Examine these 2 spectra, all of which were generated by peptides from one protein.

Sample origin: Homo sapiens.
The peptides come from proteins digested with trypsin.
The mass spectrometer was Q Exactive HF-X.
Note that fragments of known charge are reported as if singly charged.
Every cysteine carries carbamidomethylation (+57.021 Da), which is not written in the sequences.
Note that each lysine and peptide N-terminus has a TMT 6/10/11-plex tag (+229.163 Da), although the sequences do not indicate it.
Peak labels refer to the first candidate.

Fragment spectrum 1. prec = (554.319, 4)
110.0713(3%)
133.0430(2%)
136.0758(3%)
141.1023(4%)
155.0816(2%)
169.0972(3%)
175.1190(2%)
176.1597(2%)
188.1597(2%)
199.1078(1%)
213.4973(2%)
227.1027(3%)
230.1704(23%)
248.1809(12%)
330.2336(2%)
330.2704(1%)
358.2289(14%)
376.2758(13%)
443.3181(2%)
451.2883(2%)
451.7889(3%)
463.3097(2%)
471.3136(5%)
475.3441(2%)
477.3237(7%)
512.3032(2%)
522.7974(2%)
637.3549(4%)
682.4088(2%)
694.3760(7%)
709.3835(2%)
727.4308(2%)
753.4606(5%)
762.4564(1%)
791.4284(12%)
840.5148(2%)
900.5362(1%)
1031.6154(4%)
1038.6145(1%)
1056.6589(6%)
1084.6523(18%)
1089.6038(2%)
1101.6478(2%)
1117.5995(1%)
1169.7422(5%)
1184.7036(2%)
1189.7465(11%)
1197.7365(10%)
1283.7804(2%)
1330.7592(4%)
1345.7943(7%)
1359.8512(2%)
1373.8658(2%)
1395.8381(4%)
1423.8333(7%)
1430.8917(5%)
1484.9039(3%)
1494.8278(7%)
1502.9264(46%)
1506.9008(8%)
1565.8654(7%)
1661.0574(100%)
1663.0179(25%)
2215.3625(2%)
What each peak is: 376.2758 (y1), 477.3237 (y2), 637.3549 (y3), 694.3760 (y4), 791.4284 (y5), 358.2289 (b1), 512.3032 (b3), 1084.6523 (b6), 1197.7365 (b7), 1423.8333 (b9), 709.3835 (b5-H2O), 330.2336 (a1), 1056.6589 (a6), 1169.7422 (a7), 1395.8381 (a9), 727.4308 (internal PGNTK), 840.5148 (internal PGNTKI), 133.0430 (immonium C(cam)), 230.1704 (tag ion)
Assignment: QPGNTKIPEPGCTK
Conf.: 0.99

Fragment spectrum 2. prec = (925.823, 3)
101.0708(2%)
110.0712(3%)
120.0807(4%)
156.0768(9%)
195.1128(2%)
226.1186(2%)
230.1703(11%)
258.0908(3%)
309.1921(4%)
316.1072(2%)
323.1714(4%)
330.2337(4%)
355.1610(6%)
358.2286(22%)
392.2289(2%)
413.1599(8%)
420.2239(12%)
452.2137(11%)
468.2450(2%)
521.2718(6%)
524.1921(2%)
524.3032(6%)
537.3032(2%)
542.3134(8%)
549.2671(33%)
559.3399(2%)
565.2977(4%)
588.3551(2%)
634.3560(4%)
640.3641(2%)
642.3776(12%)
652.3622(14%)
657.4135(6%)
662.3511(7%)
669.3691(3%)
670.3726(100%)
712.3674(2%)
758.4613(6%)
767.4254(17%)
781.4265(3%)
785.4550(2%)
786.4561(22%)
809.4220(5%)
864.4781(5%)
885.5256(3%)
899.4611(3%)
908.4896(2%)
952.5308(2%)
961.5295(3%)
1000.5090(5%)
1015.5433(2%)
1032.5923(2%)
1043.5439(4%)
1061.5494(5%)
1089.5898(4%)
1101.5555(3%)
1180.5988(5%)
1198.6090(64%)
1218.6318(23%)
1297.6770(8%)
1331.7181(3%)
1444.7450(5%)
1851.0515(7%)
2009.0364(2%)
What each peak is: 156.0768 (y1), 316.1072 (y2), 413.1599 (y3), 899.4611 (y5), 1000.5090 (y6), 1101.5555 (y7), 1198.6090 (y8), 1297.6770 (y9), 1444.7450 (y10), 2009.0364 (y15), 358.2286 (b1), 542.3134 (b3), 670.3726 (b4), 767.4254 (b5), 864.4781 (b6), 961.5295 (b7), 1089.5898 (b8), 1218.6318 (b9), 1331.7181 (b10), 524.1921 (y4-H2O), 1180.5988 (y8-H2O), 524.3032 (b3-H2O), 652.3622 (b4-H2O), 330.2337 (a1), 642.3776 (a4), 195.1128 (internal PP), 226.1186 (internal QP), 258.0908 (internal PC), 323.1714 (internal QPP), 355.1610 (internal PQE), 420.2239 (internal QPPP), 452.2137 (internal PPQE), 468.2450 (internal PQEI), 549.2671 (internal PPPQE), 565.2977 (internal PPQEI), 588.3551 (internal TKE), 657.4135 (internal PTTK), 662.3511 (internal PPPQEI), 712.3674 (internal PPQEIF), 786.4561 (internal PTTKE), 101.0708 (immonium Q), 110.0712 (immonium H), 120.0807 (immonium F), 230.1703 (tag ion)
Assignment: QPSQPPPQEIFVPTTKEPCH
Conf.: 0.99

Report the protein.
Small proline-rich protein 3 (SPRR3, Q9UBC9).

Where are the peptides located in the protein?
QPSQPPPQEIFVPTTKEPCH (23-42), QPGNTKIPEPGCTK (47-60).

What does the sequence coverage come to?
20%, that is 34 of 169 residues.